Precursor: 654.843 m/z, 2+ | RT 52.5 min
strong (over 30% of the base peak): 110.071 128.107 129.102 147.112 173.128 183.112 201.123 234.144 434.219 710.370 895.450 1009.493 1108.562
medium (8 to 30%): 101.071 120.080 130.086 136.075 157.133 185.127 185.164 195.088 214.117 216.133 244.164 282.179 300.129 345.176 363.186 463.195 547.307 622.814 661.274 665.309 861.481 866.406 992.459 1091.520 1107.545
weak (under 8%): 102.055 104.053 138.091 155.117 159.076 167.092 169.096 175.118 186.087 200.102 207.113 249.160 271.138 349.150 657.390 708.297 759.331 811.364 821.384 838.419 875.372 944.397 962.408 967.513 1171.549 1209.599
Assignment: VTVNGQYLAESK
Certainty: 99%
Not ruled out: -
Mods: none; Calculated mass: 1307.6721 Da; Matched intensity: 71%; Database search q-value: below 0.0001; Protein match: PLXNA (MEDL_1020, A0A8S3PQ76); Position in protein: 501-512; Organism: Mytilus edulis; Measured neutral mass: 1307.671 Da; Order taken from the database: G5-Q6
Explained peaks:
m/z 173.13: a2
m/z 234.14: y2
m/z 1009.49: y9
m/z 129.10: y1-H2O
m/z 201.12: b2
m/z 895.45: y8
m/z 183.11: b2-H2O
m/z 434.22: y4
m/z 147.11: y1
m/z 710.37: y6
m/z 1108.56: y10
m/z 547.31: y5
m/z 130.09: y1-NH3
m/z 136.08: imm(Y)
m/z 282.18: b3-H2O
m/z 300.13: internal NGQ
m/z 992.46: y9-NH3
m/z 345.18: y3-H2O
m/z 216.13: y2-H2O
m/z 363.19: y3
m/z 185.13: internal LA
m/z 463.20: internal NGQY
m/z 214.12: internal VN
m/z 157.13: internal LA-CO
m/z 101.07: imm(Q)
m/z 1209.60: y11
m/z 271.14: internal VNG
m/z 349.15: internal GQY
m/z 186.09: internal GQ
m/z 102.06: imm(E)

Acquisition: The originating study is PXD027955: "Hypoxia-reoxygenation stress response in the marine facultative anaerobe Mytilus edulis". The biological material was derived from Mytilus edulis. Sample details: material: digestive gland mitochondria; extract: phosphoprotein enrichment; treatment: normoxic control. Digestion protease: trypsin. Measured on Q Exactive.